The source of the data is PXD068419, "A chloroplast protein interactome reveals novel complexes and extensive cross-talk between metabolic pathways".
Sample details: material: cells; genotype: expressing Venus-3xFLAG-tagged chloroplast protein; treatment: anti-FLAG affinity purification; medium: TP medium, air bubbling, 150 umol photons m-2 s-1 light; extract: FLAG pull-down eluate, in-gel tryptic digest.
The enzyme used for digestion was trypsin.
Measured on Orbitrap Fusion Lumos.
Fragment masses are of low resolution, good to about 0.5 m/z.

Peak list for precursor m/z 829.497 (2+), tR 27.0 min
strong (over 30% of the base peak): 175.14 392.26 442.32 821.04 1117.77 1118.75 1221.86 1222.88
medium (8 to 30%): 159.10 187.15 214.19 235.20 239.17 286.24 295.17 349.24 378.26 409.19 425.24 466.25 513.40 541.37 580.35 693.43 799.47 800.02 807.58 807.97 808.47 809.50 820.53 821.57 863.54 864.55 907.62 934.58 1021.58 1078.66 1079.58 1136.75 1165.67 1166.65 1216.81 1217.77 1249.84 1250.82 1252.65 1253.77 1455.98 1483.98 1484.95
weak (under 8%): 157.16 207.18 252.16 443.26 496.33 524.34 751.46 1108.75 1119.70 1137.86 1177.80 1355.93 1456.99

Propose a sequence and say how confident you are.
SVVRVPLVGAGTIPHR
Certainty: near certain, 99%
Competing matches: none close

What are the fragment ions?
1117.77 y11 | 1118.75 y11 iso1 | 175.14 y1 | 442.32 b4 | 392.26 y3-NH3 | 1221.86 a13 | 1216.81 y12 | 808.47 y8 | 1249.84 b13 | 1483.98 b15 | 409.19 y3 | 187.15 b2 | 1136.75 b12 | 159.10 a2 | 1217.77 y12 iso1 | 541.37 b5 | 1484.95 b15 iso1 | 1250.82 b13 iso1 | 425.24 b4-NH3 | 820.53 parent-H2O++ | 907.62 b9 or y9 | 513.40 a5 | 286.24 b3 | 809.50 y8 iso1 | 295.17 y2-NH3 | 443.26 b4 iso1 | 524.34 b5-NH3 | 1355.93 y13-NH3 | 1108.75 a12 | 1137.86 b12 iso1 | 157.16 y1-H2O

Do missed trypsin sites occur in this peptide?
It contains 1, located after R4.

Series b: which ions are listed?
b2, b3, b4, b5, b12, b13 and b15.

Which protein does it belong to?
Uncharacterized protein (CHLRE_16g659950v5, A8J8M5), residues 572 to 587; the same sequence is also encoded elsewhere (other genes: 1).